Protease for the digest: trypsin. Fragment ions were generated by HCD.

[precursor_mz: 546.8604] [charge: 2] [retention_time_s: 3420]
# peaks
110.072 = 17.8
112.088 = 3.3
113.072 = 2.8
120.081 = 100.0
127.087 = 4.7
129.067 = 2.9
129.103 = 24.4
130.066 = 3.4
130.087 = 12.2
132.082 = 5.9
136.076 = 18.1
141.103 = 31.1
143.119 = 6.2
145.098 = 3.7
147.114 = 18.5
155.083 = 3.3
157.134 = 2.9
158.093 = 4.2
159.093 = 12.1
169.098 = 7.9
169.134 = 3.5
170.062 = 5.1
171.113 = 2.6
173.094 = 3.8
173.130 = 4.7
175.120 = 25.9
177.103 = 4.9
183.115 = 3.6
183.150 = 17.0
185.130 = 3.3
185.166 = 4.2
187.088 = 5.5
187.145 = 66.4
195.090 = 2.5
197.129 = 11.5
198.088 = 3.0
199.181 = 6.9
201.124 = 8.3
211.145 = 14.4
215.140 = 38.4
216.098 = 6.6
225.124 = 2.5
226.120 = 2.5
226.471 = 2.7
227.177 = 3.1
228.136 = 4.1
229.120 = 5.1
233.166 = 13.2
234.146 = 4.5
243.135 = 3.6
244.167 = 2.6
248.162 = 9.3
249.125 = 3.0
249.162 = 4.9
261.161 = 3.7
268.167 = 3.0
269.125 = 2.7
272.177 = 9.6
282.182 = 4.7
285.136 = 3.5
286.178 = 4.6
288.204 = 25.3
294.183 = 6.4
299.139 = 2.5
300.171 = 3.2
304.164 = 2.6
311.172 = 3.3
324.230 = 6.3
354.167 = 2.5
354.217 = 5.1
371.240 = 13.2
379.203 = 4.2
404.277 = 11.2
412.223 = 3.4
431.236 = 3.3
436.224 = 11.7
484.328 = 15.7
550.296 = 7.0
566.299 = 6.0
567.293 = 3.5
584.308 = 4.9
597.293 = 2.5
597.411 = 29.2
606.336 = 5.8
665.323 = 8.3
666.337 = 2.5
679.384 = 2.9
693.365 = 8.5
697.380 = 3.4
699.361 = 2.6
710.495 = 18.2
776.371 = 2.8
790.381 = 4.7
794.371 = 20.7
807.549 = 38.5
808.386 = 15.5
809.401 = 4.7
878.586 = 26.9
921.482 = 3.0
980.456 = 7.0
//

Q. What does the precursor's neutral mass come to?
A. Take the m/z, subtract 1.00728, multiply what remains by 2, and you get 1091.706 Da.

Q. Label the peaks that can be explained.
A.
m/z 175.120: y1
m/z 371.240: y3
m/z 484.328: y4
m/z 597.411: y5
m/z 710.495: y6
m/z 807.549: y7
m/z 404.277: y7(2+)
m/z 878.586: y8
m/z 215.140: b2
m/z 286.178: b3
m/z 158.093: y1-NH3
m/z 354.217: y3-NH3
m/z 197.129: b2-H2O
m/z 268.167: b3-H2O
m/z 187.145: a2
m/z 282.182: IAP internal
m/z 324.230: PLI internal
m/z 112.088: immonium R-NH3

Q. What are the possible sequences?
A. TIAPLILPVR - near certain, 99%

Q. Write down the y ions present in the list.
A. y1, y3, y4, y5, y6, y7 and y8.

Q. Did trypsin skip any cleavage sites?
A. No missed sites.

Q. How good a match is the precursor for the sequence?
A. Theoretical m/z 546.8606; mass error -0.4 ppm.

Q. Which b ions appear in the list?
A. b2 and b3.